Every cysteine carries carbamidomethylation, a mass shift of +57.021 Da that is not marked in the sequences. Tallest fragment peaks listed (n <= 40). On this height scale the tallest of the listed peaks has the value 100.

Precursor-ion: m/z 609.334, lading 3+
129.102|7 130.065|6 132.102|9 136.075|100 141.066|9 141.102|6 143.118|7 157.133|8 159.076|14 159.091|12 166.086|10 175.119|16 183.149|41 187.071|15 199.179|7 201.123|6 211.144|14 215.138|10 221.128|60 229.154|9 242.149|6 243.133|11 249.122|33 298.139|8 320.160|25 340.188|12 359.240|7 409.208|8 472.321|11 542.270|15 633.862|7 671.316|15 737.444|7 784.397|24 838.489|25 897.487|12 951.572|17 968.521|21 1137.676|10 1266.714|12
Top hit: GEYPIESVLTQHLIAR
Assignment confidence: very strong
PTMs: none | Elemental formula: C82H132N22O25 | Calculated monoisotopic mass: 1824.9734 Da | Share of listed intensity explained: 50% | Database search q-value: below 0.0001 | From protein: Pyruvate kinase (pkmb, A0A8M2BA79) | Organism: Danio rerio | Observed mass: 1824.980 Da
Fragment assignments:
  136.075 immonium Y
  159.076 a2
  175.119 y1
  183.149 int PI-CO
  187.071 b2
  211.144 int PI
  215.138 int LT
  243.133 int IE
  340.188 int PIE
  359.240 y3
  472.321 y4
  633.862 y11++
  737.444 y6
  838.489 y7
  951.572 y8
  1137.676 y10
  1266.714 y11

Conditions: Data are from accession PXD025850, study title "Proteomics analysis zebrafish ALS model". Material from Danio rerio was analysed. Peptides were generated by digestion with trypsin. Instrument used: Q Exactive.